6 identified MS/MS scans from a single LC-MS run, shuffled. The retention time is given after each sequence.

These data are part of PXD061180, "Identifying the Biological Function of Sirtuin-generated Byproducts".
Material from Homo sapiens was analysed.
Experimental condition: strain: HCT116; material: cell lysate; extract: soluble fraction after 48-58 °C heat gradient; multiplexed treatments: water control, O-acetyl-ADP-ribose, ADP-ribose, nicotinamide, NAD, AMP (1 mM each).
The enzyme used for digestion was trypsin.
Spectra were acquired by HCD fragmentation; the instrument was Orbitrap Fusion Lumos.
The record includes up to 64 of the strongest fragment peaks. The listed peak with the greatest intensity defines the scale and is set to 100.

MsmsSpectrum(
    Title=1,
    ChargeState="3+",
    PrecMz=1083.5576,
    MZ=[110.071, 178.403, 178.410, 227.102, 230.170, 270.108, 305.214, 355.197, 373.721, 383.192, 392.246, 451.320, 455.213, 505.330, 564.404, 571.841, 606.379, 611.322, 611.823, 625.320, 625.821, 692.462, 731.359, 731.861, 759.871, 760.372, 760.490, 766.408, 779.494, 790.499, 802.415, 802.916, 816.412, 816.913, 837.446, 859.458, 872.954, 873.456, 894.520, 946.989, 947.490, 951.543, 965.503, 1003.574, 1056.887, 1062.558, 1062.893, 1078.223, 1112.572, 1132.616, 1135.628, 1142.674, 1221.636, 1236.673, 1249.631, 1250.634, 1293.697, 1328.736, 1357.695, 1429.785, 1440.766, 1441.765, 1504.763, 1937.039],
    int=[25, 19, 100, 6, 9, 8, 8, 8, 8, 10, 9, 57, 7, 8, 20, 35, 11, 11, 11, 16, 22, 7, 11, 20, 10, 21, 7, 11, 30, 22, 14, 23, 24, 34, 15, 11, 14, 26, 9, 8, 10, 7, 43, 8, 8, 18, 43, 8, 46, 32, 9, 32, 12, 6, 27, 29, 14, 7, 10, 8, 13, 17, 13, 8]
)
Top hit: [TMTpro]-SLTC[Carbamidomethyl]AQFHPDGLIFGTGTM[Oxidation]DSQIK[TMTpro]
Posterior probability: 99%
Other candidates: nothing close
Marked peaks:
* 110.071 = imm(H)
* 270.108 = PDG internal
* 305.214 = tag ion
* 383.192 = PDGL internal
* 392.246 = b1
* 451.320 = y1
* 505.330 = b2
* 564.404 = y2
* 606.379 = b3
* 625.320 = b8++
* 625.821 = b8++ 13C
* 692.462 = y3
* 731.359 = b10++
* 759.871 = b11++
* 766.408 = b4
* 779.494 = y4
* 816.412 = b12++
* 816.913 = b12++ 13C
* 837.446 = b5
* 872.954 = b13++
* 873.456 = b13++ 13C
* 894.520 = y5
* 947.490 = b6-H2O
* 965.503 = b6
* 1112.572 = b7
* 1135.628 = y8-CH4SO
* 1221.636 = a8
* 1236.673 = y9-CH4SO
* 1249.631 = b8
* 1250.634 = b8 13C
* 1293.697 = y10-CH4SO
* 1357.695 = y10
* 1440.766 = y11-CH4SO
* 1441.765 = y11-CH4SO 13C
* 1504.763 = y11
RT: 75.3 min

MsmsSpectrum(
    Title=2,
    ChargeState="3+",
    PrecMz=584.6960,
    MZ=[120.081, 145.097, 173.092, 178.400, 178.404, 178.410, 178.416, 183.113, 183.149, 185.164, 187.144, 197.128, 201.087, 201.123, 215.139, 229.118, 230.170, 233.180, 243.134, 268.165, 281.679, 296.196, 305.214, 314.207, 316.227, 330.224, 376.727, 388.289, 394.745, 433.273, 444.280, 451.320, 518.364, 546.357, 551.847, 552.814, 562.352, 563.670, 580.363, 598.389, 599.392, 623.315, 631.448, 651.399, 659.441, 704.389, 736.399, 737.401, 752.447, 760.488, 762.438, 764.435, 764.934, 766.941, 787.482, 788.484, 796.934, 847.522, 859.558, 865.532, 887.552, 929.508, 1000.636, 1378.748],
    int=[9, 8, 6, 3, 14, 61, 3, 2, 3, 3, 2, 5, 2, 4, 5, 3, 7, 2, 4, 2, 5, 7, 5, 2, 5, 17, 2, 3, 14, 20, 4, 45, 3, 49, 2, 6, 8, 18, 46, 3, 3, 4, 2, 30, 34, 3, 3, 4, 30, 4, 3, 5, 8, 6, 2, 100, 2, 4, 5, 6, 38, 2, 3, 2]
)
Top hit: [TMTpro]-QLIEVLTAEK[TMTpro]
Posterior probability: 99%
Other candidates: nothing close
Marked peaks:
* 145.097 = TA-CO internal
* 173.092 = TA internal
* 187.144 = LT-CO internal
* 197.128 = LT-H2O internal
* 201.087 = AE internal
* 201.123 = EV-CO internal
* 215.139 = LT internal
* 229.118 = EV internal
* 243.134 = IE internal
* 281.679 = y2-H2O++
* 296.196 = VLT-H2O internal
* 305.214 = tag ion
* 314.207 = VLT internal
* 376.727 = y4++
* 433.273 = b1
* 451.320 = y1
* 518.364 = a2
* 546.357 = b2
* 562.352 = y2-H2O
* 580.363 = y2
* 631.448 = a3
* 651.399 = y3
* 659.441 = b3
* 752.447 = y4
* 760.488 = a4
* 788.484 = b4
* 847.522 = y5-H2O
* 859.558 = a5
* 865.532 = y5
* 887.552 = b5
* 1000.636 = b6
RT: 80.8 min

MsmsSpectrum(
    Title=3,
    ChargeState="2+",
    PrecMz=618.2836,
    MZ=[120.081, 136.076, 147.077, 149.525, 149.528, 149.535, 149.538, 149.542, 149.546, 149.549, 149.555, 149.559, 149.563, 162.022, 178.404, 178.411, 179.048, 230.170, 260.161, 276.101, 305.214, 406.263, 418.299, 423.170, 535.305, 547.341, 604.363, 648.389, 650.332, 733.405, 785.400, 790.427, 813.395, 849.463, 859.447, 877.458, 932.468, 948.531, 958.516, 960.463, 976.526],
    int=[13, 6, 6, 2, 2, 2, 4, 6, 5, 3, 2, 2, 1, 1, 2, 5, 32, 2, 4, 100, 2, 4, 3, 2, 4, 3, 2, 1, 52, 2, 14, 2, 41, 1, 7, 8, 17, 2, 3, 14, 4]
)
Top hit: [TMTpro]-TEDYFPC[Carbamidomethyl]
Posterior probability: 99%
Other candidates: nothing close
Marked peaks:
* 120.081 = imm(F)
* 136.076 = imm(Y)
* 179.048 = y1
* 276.101 = y2
* 305.214 = tag ion
* 406.263 = b1
* 423.170 = y3
* 535.305 = b2
* 650.332 = b3
* 785.400 = a4
* 813.395 = b4
* 932.468 = a5
* 960.463 = b5
RT: 30.1 min

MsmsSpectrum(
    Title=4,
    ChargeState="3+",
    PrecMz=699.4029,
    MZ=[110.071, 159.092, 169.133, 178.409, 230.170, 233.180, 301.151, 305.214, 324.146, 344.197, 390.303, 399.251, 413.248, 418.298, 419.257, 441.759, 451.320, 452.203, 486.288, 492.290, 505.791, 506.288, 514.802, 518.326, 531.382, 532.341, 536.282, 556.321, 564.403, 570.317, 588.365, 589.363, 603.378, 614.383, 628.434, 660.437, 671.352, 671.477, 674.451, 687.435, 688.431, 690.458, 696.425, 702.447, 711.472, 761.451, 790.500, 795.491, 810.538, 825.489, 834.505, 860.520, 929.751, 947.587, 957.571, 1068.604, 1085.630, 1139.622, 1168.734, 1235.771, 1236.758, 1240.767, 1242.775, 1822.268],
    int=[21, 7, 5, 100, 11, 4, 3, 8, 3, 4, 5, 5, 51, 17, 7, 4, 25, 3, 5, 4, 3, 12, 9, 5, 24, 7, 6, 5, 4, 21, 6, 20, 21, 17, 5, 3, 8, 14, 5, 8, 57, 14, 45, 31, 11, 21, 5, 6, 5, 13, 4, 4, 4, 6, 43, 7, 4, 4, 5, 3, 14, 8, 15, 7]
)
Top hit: [TMTpro]-VNAVHWQPVFYK[TMTpro]
Posterior probability: 99%
Other candidates: nothing close
Marked peaks:
* 110.071 = imm(H)
* 159.092 = imm(W)
* 305.214 = tag ion
* 324.146 = HW internal
* 344.197 = PVF internal
* 413.248 = b5++
* 451.320 = y1
* 452.203 = HWQ internal
* 506.288 = b6++
* 518.326 = b2
* 570.317 = b7++
* 589.363 = b3
* 614.383 = y2
* 660.437 = a4
* 688.431 = b4
* 761.451 = y3
* 825.489 = b5
* 860.520 = y4
* 957.571 = y5
* 1068.604 = y6-NH3
* 1085.630 = y6
* 1139.622 = b7
RT: 62.3 min

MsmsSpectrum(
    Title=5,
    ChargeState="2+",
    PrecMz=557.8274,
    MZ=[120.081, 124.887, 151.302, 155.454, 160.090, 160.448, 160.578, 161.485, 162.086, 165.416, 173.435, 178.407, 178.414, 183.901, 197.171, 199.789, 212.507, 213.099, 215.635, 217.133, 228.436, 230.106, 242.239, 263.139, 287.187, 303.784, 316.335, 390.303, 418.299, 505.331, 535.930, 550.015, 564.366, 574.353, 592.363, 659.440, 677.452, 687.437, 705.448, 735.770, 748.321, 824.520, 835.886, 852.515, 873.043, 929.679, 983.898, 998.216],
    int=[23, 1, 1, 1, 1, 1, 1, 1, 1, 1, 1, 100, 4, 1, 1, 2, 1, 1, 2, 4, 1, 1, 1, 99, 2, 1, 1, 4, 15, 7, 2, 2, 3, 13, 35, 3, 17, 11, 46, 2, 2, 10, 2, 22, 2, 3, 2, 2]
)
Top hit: [TMTpro]-LSSLFPF
Posterior probability: 95%
Other candidates: nothing close
Marked peaks:
* 120.081 = imm(F)
* 263.139 = y2
* 390.303 = a1
* 418.299 = b1
* 505.331 = b2
* 564.366 = a3
* 574.353 = b3-H2O
* 592.363 = b3
* 677.452 = a4
* 687.437 = b4-H2O
* 705.448 = b4
* 824.520 = a5
* 852.515 = b5
RT: 85.1 min

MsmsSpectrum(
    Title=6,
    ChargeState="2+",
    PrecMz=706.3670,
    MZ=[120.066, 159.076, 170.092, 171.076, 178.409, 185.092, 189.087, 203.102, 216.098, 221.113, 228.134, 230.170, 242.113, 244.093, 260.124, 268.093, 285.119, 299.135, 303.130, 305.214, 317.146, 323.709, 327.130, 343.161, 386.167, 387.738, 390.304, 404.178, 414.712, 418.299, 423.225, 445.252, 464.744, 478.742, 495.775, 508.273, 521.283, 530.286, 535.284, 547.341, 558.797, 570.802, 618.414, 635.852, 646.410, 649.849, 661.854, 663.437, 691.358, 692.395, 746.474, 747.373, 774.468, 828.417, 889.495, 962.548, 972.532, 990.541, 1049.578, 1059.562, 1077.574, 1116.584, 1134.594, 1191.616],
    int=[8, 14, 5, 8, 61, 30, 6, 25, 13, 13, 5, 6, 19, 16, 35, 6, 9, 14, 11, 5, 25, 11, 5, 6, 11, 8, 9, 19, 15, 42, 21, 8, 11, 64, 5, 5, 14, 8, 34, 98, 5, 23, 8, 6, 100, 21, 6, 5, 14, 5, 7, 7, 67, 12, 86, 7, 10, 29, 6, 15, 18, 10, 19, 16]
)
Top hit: [TMTpro]-IEVQDTSGGTT
Posterior probability: 99%
Other candidates: nothing close
Marked peaks:
* 120.066 = y1
* 159.076 = GT internal
* 171.076 = TS-H2O internal
* 189.087 = TS internal
* 203.102 = y2-H2O
* 216.098 = GGT internal
* 221.113 = y2
* 228.134 = VQ internal
* 244.093 = QD internal
* 260.124 = y3-H2O
* 303.130 = TSGG internal
* 305.214 = tag ion
* 317.146 = y4-H2O
* 343.161 = VQD internal
* 390.304 = a1
* 404.178 = y5-H2O
* 418.299 = b1
* 547.341 = b2
* 618.414 = a3
* 646.410 = b3
* 746.474 = a4
* 774.468 = b4
* 889.495 = b5
* 962.548 = a6
* 972.532 = b6-H2O
* 990.541 = b6
* 1049.578 = a7
* 1059.562 = b7-H2O
* 1077.574 = b7
* 1116.584 = b8-H2O
* 1134.594 = b8
* 1191.616 = b9
RT: 18.0 min